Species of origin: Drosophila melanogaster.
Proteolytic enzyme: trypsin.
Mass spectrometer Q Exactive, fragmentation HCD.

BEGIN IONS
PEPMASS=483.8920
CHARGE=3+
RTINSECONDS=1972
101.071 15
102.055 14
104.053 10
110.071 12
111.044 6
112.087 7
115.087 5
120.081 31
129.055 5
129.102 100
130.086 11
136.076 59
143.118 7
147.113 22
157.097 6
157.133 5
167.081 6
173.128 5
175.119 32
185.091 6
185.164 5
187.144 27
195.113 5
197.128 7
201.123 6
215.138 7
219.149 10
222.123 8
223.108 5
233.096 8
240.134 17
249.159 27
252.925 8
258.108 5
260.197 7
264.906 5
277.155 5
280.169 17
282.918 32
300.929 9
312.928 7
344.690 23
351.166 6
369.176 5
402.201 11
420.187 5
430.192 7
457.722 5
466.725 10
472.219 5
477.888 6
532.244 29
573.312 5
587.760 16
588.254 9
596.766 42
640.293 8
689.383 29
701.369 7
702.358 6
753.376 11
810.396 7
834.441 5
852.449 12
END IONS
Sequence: EKEMEDELRDR (0.99)
Molecular formula: C57H96N18O24S | Monoisotopic mass: 1448.6566 Da | Explained intensity: 30% | Cleavages seen: 7 of 10 | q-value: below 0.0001 | Order not shown by the fragments: E1-K2, L8-D10
Marked peaks: [(102.055, "a1"), (104.053, "imm(M)"), (112.087, "imm(R-17)"), (175.119, "y1"), (185.091, "b3-18^2"), (240.134, "b2-18"), (280.169, "y4^2"), (344.690, "y5^2"), (369.176, "b3-18"), (402.201, "y6^2"), (457.722, "y7-18^2"), (466.725, "y7^2"), (477.888, "parent-18^3"), (532.244, "y8^2"), (587.760, "y9-18^2"), (588.254, "y9-17^2"), (596.766, "y9^2")]